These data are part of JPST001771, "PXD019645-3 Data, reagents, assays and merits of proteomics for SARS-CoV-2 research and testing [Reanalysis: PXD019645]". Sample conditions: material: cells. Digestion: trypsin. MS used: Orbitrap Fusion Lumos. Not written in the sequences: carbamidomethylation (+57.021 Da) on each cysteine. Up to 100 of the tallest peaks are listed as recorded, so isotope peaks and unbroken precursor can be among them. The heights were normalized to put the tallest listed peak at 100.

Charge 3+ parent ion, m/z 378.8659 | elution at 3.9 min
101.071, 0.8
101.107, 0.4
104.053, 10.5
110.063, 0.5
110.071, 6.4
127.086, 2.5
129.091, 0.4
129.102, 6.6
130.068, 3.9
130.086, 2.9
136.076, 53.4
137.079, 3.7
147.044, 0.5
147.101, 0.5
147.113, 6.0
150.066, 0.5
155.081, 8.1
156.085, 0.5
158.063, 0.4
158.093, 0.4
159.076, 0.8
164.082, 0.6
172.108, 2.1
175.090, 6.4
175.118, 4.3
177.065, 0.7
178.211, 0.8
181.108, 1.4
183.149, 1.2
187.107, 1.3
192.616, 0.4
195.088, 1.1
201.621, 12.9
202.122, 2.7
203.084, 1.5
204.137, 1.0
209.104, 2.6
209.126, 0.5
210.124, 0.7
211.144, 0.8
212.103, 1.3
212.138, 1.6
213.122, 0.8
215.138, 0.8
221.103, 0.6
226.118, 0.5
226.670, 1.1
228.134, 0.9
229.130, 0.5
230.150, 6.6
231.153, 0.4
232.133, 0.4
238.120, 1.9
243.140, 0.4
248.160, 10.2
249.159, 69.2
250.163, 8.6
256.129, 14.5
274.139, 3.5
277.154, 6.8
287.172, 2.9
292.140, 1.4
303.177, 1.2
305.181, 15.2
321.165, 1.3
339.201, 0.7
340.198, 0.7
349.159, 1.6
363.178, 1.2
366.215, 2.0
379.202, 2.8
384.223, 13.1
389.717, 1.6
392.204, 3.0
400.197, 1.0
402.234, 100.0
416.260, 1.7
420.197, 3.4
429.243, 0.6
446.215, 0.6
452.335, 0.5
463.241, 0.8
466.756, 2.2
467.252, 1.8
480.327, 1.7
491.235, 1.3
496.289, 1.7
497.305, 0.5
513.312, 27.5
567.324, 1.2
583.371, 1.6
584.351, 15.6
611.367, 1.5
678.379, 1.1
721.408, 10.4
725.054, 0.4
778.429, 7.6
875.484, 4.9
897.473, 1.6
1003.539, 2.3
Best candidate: MAGPGHAPLQR (prob. 99%)
PTMs: none
Chemical formula: C48H79N17O13S
Calculated monoisotopic mass: 1133.5764 Da
Precursor mass error: -0.5 ppm
Bonds covered: 10 of 10
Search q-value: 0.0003
Observed mass: 1133.576 Da
Peak identities:
  101.07 immonium Q
  104.05 immonium M
  110.07 immonium H
  158.09 y1-NH3
  175.09 a2
  175.12 y1
  203.08 b2
  212.10 internal GPG
  226.12 internal AGP
  292.14 internal PGH
  303.18 y2
  339.20 internal PLQ
  349.16 internal GPGH
  363.18 internal PGHA
  389.72 y7²⁺
  416.26 y3
  466.76 y9²⁺
  496.29 y4-NH3
  513.31 y4
  567.32 y5-NH3
  584.35 y5
  721.41 y6
  778.43 y7
  875.48 y8
  1003.54 y10